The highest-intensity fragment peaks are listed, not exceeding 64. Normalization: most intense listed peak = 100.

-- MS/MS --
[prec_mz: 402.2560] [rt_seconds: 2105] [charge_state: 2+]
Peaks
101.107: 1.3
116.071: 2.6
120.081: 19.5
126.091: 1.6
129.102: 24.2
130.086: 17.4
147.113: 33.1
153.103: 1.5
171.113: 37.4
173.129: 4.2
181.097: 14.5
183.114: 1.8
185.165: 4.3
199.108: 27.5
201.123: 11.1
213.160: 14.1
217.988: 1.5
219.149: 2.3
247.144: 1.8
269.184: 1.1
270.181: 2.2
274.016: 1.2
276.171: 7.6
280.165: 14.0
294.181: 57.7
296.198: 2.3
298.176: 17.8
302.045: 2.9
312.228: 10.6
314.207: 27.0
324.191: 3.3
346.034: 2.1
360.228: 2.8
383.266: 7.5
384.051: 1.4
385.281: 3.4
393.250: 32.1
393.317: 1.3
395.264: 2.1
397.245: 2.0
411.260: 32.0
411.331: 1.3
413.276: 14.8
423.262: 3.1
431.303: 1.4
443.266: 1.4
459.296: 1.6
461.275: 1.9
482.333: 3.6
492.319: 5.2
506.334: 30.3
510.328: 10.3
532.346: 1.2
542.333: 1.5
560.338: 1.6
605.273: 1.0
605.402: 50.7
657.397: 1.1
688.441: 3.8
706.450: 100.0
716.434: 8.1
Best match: PTVLVFK
How sure: very strong, 99%
Elemental formula: C40H66N8O9; Species: Cellulophaga lytica; Observed mass: 802.497 Da
Fragment matches: 706.450 -> y6 | 294.181 -> y2 | 605.402 -> y5 | 171.113 -> a2 | 147.113 -> y1 | 393.250 -> y3 | 411.260 -> b4 | 506.334 -> y4 | 199.108 -> b2 | 314.207 -> int(TVL) | 129.102 -> y1-H2O | 120.081 -> F immonium | 298.176 -> b3 | 130.086 -> y1-NH3 | 413.276 -> int(TVLV) | 181.097 -> b2-H2O | 213.160 -> int(VL) | 280.165 -> b3-H2O | 201.123 -> int(TV) | 312.228 -> int(VLV) | 510.328 -> b5 | 276.171 -> y2-H2O | 383.266 -> a4 | 492.319 -> b5-H2O | 185.165 -> int(VL-CO) | 173.129 -> int(TV-CO) | 688.441 -> y6-H2O | 482.333 -> a5 | 360.228 -> int(LVF) | 219.149 -> int(VF-CO) | 296.198 -> int(TVL-H2O) | 270.181 -> a3 | 247.144 -> int(VF) | 183.114 -> int(TV-H2O) | 459.296 -> int(VLVF) | 101.107 -> K immonium | 657.397 -> b6

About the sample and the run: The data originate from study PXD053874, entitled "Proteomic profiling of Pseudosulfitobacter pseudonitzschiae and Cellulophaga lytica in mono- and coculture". Organisms in this study: Cellulophaga lytica and Pseudosulfitobacter pseudonitzschiae. Recorded for this sample: material: cells from agar colonies; medium: RMAR agar (1.2% agar). Cleavage enzyme: trypsin. MS2 spectra: HCD, acquired on Orbitrap Exploris 480.